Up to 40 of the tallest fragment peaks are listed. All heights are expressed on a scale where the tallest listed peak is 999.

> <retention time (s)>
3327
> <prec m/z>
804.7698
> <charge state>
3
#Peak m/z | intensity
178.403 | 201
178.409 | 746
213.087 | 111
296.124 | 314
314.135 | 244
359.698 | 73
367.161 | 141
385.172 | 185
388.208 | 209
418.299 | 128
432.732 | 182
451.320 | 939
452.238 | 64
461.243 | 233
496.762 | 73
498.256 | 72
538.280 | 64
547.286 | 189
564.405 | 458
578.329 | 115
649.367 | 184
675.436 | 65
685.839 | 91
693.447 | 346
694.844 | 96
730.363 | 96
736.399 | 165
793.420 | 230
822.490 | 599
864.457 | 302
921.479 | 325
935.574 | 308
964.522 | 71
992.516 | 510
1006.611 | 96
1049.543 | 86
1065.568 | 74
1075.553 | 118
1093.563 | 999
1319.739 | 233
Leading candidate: (tmtpro)-LC(cam)ASGAGATPDTAIEEIK(tmtpro) (prob. 99%)
Elemental formula: C91[13C]14H176N22[15N]4O35S; Calculated mass: 2411.2863 Da; Backbone bonds with an ion: 15 of 17; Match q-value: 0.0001; Precursor neutral mass: 2411.288 Da
Explained peaks: 1093.563 [b9+], 451.320 [y1+], 822.490 [y4+], 992.516 [b8+], 564.405 [y2+], 693.447 [y3+], 921.479 [b7+], 296.124 [TPD-H2O internal], 935.574 [y5+], 864.457 [b6+], 314.135 [TPD internal], 1319.739 [y9+], 793.420 [b5+], 385.172 [ATPD internal], 649.367 [b3+], 736.399 [b4+], 418.299 [b1+], 1075.553 [b9-H2O+], 578.329 [b2+], 213.087 [PD internal], 1006.611 [y6+], 1065.568 [a9+], 498.256 [PDTAI internal], 964.522 [a8+], 675.436 [y3-H2O+]

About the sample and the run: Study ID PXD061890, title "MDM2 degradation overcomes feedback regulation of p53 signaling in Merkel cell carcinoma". Origin (species): Homo sapiens. The study tests whether degrading MDM2 (KTX-049, KT-253) activates p53 more potently than inhibiting it (DS-3032) in Merkel cell carcinoma. In this dataset, virus-positive MCC cell lines MKL-1 and WaGa were treated in triplicate with DMSO, KTX-049 or DS-3032 for 1 or 24 h. Their proteomes were profiled by TMT multiplexing, with each run being one fraction of a cell-line plex. Protease: trypsin. Instrument = Orbitrap Fusion Lumos; fragmentation = HCD.